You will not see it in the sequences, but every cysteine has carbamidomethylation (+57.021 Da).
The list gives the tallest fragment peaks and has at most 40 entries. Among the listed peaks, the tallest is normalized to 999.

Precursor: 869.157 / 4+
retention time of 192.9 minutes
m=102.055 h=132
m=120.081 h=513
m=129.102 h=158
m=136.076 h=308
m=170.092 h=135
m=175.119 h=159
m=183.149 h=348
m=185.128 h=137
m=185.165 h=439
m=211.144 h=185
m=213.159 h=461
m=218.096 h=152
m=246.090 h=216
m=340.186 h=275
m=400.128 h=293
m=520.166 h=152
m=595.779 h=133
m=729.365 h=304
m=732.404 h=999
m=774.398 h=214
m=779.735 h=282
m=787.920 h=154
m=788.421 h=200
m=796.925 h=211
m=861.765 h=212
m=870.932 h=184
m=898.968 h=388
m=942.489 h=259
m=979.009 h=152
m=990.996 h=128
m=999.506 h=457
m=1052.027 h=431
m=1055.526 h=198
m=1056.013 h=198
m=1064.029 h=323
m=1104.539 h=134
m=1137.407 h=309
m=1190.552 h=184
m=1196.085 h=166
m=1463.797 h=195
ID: NMNCIEM(ox)GGNPLENSGFEPGAFDGLKLNYLR 90%
Mods: oxidation on M7 | Formula: C149H229N41O49S3 | Calculated mass: 3472.5850 Da | Cleavages seen: 10 of 30 | Protein match: Biglycan (BGN, P21810) | Residues: 184-214 | Organism: Homo sapiens | Residues the ladder does not order: N1-M2, N3-C4, I5-N10, P11-L12, G16-F17, P19-L30
Marked peaks:
imm. E 102.055
imm. F 120.081
imm. Y 136.076
y1 175.119
internal PL-CO 183.149
internal PL 211.144
a2 218.096
b2 246.090
internal PLE 340.186
b4 520.166
y13++ 732.404
y21+++ 779.735
y14-H2O++ 787.920
y14-H2O++ 13C 788.421
y14++ 796.925
y16++ 898.968
y17++ 942.489
y18-NH3++ 990.996
y18++ 999.506
y19++ 1064.029
b10 1137.407
y13 1463.797

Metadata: Derived from Homo sapiens. Sample details: material: prostate tissue (FFPE radical prostatectomy); extract: whole cell protein extract, SAX fractionated; method: Super-SILAC spike-in reference, Q Exactive. The sample was digested using trypsin. Fragmentation method: HCD.